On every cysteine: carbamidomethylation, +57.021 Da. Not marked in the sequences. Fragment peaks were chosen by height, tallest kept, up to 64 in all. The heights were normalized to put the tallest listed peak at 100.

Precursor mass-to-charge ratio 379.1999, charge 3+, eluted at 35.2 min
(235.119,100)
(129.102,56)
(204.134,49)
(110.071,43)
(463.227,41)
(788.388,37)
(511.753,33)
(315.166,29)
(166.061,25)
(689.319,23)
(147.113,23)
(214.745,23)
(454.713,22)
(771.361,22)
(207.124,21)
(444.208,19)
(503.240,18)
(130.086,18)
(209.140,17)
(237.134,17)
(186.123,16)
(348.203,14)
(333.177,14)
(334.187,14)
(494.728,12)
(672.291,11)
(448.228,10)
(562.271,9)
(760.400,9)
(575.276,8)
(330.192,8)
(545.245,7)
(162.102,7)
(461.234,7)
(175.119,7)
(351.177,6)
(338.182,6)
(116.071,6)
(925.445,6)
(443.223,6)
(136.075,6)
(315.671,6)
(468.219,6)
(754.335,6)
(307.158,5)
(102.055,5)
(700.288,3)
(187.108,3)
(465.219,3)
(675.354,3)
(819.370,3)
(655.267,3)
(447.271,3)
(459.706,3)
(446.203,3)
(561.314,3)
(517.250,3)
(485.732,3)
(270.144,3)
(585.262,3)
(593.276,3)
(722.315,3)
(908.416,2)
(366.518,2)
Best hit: LPHVNNQEGK
Estimated confidence: near certain
Modifications: none
Elemental formula: C48H78N16O16
Theoretical neutral mass: 1134.5782 Da
Mass error: -0.3 ppm
Bond coverage: 9 of 9
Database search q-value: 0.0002
Matched peaks: {"immonium E": 102.055, "immonium H": 110.071, "y1-H2O": 129.102, "y1-NH3": 130.086, "y1": 147.113, "y2-H2O": 186.123, "y2-NH3": 187.108, "y2": 204.134, "PH-CO internal": 207.124, "HV-CO internal": 209.140, "PH internal": 235.119, "HV internal": 237.134, "y3-H2O": 315.166, "b3-H2O": 330.192, "y3": 333.177, "PHV internal": 334.187, "b6^2": 338.182, "b3": 348.203, "HVN internal": 351.177, "y4-H2O": 443.223, "y4-NH3": 444.208, "b4": 447.271, "PHVN internal": 448.228, "y8-NH3^2": 454.713, "y4": 461.234, "y8^2": 463.227, "HVNN internal": 465.219, "y9-NH3^2": 503.240, "y9^2": 511.753, "b5": 561.314, "PHVNN internal": 562.271, "y5": 575.276, "y6-NH3": 672.291, "b6": 675.354, "y6": 689.319, "y7-NH3": 771.361, "y7": 788.388, "y8-NH3": 908.416, "y8": 925.445}

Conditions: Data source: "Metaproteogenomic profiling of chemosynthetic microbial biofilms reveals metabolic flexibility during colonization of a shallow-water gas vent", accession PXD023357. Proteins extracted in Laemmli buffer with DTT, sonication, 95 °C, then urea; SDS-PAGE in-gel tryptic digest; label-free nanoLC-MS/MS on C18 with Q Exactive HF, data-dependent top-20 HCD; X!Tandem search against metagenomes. Conditions of this sample: organism: microbial mat metagenome (Epsilon- and Gammaproteobacteria); material: filamentous microbial biofilm; setting: shallow-water marine gas vent, about 3 m depth; extract: total protein, Laemmli buffer and urea, in-gel trypsin digest; method: label-free nanoLC-MS/MS, C18, Q Exactive HF, data-dependent acquisition. Protease: trypsin.